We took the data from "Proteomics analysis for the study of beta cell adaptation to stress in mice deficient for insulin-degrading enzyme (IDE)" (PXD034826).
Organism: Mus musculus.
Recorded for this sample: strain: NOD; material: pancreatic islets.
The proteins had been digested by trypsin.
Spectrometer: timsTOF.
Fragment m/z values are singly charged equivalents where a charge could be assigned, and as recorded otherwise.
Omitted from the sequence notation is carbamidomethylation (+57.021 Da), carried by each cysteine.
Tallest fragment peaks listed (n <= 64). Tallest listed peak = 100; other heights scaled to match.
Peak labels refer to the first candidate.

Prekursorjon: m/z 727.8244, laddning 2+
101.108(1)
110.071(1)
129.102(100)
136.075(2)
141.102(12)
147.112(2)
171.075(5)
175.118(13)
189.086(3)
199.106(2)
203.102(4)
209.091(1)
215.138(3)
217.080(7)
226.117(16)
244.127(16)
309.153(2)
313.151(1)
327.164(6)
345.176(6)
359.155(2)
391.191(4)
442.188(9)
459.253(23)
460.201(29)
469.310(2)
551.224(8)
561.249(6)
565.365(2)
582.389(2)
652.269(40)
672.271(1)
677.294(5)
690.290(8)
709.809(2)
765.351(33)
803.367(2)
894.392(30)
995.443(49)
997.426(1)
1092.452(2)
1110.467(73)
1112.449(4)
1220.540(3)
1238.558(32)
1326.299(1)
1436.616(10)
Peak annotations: 101.11 immonium K, 175.12 y1, 189.09 a2, 215.14 int IT, 217.08 b2, 244.13 int DK, 327.16 b3-H2O, 345.18 b3, 359.16 int DKD, 391.19 y3, 442.19 b4-H2O, 460.20 b4, 551.22 y4, 561.25 b5, 652.27 y5, 677.29 y11²⁺, 690.29 b6, 765.35 y6, 803.37 b7, 894.39 y7, 995.44 y8, 1092.45 y9-H2O, 1110.47 y9, 1220.54 y10-H2O, 1238.56 y10
Potential peptides:
* TDKDTEITCSER	0.99
Chemical formula: C56H95N17O26S
Theoretical neutral mass: 1453.6355 Da
Intensity explained: 67%
Backbone bonds with an ion: 10 of 11
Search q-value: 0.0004
Source protein: Epithelial cell adhesion molecule (Epcam, Q99JW5)
Residues the ladder does not order: S10-E11